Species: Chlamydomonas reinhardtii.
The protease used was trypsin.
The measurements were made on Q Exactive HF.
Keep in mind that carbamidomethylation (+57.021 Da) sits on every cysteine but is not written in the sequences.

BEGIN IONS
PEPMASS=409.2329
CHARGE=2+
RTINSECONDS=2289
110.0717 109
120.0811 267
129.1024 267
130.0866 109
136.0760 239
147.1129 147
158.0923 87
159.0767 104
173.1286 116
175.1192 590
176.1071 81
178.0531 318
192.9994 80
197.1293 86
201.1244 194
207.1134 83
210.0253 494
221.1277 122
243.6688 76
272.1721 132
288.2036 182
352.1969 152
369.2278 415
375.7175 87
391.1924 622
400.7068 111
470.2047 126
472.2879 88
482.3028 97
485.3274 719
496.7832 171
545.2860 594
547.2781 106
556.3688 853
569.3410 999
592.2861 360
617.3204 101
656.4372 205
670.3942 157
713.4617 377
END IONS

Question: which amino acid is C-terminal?
Arginine, symbol R.

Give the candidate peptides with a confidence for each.
FTSLPPR [99%]

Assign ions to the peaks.
| m/z | ion |
|---|---|
| 120.0811 | imm. F |
| 158.0923 | y1-NH3 |
| 175.1192 | y1 |
| 221.1277 | a2 |
| 272.1721 | y2 |
| 352.1969 | y3-NH3 |
| 369.2278 | y3 |
| 482.3028 | y4 |
| 569.3410 | y5 |
| 670.3942 | y6 |

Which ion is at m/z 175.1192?
m/z 175.1192 corresponds to y1, i.e. the last residue (R), charge 1+.

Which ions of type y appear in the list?
y1, y2, y3, y4, y5 and y6.

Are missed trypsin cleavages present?
Count: 0.